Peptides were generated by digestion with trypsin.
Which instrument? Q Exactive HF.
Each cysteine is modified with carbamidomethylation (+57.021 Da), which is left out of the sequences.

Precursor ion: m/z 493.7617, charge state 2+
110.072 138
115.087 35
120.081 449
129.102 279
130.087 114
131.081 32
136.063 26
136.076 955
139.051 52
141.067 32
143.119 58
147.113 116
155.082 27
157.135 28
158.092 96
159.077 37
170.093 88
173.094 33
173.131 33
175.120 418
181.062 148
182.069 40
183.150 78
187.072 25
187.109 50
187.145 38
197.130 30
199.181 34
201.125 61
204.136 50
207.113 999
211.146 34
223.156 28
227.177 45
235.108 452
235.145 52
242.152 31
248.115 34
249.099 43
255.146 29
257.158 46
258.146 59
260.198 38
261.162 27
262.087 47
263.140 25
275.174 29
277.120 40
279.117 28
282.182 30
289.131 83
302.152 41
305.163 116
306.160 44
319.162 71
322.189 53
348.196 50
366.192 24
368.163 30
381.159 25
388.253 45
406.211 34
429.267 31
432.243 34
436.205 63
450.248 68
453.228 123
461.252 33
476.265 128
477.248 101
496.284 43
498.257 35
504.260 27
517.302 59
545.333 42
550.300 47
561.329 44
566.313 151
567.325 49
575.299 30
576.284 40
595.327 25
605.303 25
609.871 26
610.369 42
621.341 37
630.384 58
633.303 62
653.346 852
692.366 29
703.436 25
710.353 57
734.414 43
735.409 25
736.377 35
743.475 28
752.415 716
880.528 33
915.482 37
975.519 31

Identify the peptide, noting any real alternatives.
  AYVSLFMR (near certain, 99%)

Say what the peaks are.
immonium F = 120.081 | immonium Y = 136.076 | y1-NH3 = 158.092 | int. SL-CO = 173.131 | y1 = 175.120 | int. VS = 187.109 | int. SL = 201.125 | a2 = 207.113 | b2 = 235.108 | int. YV-CO = 235.145 | int. LF = 261.162 | int. YV = 263.140 | int. FM = 279.117 | y2-NH3 = 289.131 | y2 = 306.160 | int. SLF = 348.196 | y3-NH3 = 436.205 | y3 = 453.228 | y4 = 566.313 | y5 = 653.346 | y6 = 752.415 | y7 = 915.482

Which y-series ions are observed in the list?
y1, y2, y3, y4, y5, y6 and y7.